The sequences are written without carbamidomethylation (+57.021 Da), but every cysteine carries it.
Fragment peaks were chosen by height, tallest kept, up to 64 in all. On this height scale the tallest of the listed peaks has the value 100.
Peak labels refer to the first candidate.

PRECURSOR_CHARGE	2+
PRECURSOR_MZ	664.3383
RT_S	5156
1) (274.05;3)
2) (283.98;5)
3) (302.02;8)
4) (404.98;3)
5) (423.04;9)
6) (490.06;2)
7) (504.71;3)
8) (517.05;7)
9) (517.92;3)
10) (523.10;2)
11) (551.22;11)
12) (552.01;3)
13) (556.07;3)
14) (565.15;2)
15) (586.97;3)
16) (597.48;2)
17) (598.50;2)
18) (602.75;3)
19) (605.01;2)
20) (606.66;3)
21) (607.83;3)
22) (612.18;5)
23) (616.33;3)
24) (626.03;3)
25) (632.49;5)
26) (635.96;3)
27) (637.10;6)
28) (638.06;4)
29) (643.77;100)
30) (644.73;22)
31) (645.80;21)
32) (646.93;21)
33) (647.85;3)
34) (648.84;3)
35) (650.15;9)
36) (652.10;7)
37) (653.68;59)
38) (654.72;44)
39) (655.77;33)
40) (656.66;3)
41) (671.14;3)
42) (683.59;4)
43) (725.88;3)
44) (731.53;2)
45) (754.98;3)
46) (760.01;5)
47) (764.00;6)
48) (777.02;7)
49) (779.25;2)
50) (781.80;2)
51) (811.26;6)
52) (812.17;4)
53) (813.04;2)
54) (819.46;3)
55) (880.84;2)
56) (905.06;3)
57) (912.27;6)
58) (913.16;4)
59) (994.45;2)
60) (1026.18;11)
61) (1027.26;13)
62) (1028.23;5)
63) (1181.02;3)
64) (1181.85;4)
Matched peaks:
ion	m/z
y3 +YLK	423.04
y4 +Q	551.22
y6 +FL	811.26
y7 +T	912.27
y8 +N	1026.18
b2 +DW	302.02
b4 +NT	517.05
b6 +FL	777.02
y3-H2O	404.98
b2-H2O	283.98
b5-NH3	646.93
a2	274.05
b4 isotope	517.92
b5-NH3 isotope	647.85
y7 isotope	913.16
Peptide call: DWNTFLQYLK
Conf.: about even
Not ruled out: DWNTFIQYLK (about even)

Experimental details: The protein sample was treated with trypsin for digestion. Fragmentation = CID. MS2 resolution: low (0.5 m/z tolerance).